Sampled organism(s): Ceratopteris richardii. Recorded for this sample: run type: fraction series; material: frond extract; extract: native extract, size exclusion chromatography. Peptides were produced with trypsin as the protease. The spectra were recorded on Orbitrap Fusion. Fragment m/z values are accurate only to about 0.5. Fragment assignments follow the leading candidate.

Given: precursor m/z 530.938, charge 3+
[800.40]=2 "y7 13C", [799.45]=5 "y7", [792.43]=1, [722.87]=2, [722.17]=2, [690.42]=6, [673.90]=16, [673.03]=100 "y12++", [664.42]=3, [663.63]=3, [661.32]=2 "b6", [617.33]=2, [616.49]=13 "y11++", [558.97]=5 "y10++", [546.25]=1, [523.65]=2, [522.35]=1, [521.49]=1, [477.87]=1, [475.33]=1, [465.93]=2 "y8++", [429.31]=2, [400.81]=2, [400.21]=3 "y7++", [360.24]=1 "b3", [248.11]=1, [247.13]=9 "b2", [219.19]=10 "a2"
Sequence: FVLDGEMPSFLHAK (secure)
Formula: C74H111N17O20S | Theoretical neutral mass: 1589.7912 Da | Intensity explained: 76% | Backbone bonds with an ion: 5 of 13 | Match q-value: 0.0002 | Stretches of unproven order: F1-V2, G5-E6, P8-K14